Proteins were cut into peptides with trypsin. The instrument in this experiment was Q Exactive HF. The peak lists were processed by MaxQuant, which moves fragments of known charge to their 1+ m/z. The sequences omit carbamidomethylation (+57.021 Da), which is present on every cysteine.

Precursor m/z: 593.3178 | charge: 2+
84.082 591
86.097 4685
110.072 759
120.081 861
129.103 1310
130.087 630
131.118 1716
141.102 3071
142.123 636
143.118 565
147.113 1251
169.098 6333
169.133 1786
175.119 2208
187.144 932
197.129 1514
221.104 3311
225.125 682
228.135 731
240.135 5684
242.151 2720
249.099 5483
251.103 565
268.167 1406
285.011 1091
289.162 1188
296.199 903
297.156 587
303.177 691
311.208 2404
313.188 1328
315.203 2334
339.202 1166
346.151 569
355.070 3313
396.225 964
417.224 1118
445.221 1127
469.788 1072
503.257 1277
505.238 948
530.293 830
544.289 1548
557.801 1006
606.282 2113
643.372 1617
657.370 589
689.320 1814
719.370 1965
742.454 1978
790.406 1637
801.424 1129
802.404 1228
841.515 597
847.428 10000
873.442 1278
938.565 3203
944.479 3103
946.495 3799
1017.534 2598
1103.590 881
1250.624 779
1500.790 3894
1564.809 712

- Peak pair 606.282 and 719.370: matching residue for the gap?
  They sit 113.088 apart, and that matches leucine or isoleucine (L/I) (residue mass 113.084).

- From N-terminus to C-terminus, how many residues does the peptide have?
  It has 12 residues.

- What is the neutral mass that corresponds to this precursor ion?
  1184.621 Da. Working: subtract the proton mass 1.00728 from the m/z, then multiply by 2.

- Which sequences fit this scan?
  APAVGALTSENR 90%

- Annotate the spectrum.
  y1 175.119
y2 289.162
y4 505.238
y5 606.282
y6 719.370
y7 790.406
y8 847.428
y9 946.495
y10 1017.534
y11^2 557.801
b2 169.098
b3 240.135
b4 339.202
b5 396.225
a2 141.102
a4 311.208
internal-AVG 228.135
internal-GAL 242.151
internal-PAV 268.167
L/I immonium 86.097

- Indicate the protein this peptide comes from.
  Carnitine O-acetyltransferase, mitochondrial (SMACR_01845, A0A8S9A5W8), residues 271 to 282.

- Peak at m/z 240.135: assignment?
  Assignment for m/z 240.135: b3, i.e. the first 3 residues (APA), charge 1+.

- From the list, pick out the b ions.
  b2, b3, b4 and b5.